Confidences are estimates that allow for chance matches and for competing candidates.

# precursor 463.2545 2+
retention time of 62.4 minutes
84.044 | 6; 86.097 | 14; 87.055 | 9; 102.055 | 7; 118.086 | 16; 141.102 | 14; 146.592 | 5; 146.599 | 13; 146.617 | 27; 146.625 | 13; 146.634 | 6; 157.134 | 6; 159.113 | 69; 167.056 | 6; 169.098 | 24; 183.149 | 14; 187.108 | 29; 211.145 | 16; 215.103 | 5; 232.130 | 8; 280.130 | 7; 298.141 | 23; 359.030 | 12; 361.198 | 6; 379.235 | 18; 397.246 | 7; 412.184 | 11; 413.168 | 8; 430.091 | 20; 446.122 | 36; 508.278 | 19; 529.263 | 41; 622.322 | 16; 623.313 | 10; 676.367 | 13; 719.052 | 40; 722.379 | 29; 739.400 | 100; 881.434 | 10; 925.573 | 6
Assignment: SVPLPAENV
Estimated probability: 99%
Could also be: nothing close
Chemical formula: C41H68N10O14
Calculated monoisotopic mass: 924.4916 Da
Error: +3.0 ppm
Share of listed intensity explained: 67%
Species: Homo sapiens
Observed mass: 924.494 Da
Stretches of unproven order: S1-V2, P3-L4, P5-E7
Fragment assignments: 118.09 [y1] | 232.13 [y2] | 529.26 [y5] | 739.40 [y7] | 187.11 [b2] | 397.25 [b4] | 215.10 [y2-NH3] | 722.38 [y7-NH3] | 169.10 [b2-H2O] | 379.24 [b4-H2O] | 676.37 [b7-H2O] | 159.11 [a2] | 183.15 [internal PL-CO] | 211.15 [internal PL] | 280.13 [internal PAE-H2O] | 298.14 [internal PAE] | 412.18 [internal PAEN] | 508.28 [internal PLPAE] | 622.32 [internal PLPAEN] | 84.04 [E-H2O immonium] | 86.10 [L/I immonium] | 87.06 [N immonium] | 102.06 [E immonium]

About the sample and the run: Biological source: Homo sapiens. Conditions of this sample: run type: fraction series; strain: SK-N-MC expressing HLA-A*02:01; material: cells; health: Ewing sarcoma; treatment: untreated; extract: HLA class I peptides (bb7.2 immunoprecipitation); fraction: 6. No protease digestion was performed before the peptides were measured. Analysis was carried out on Orbitrap Fusion.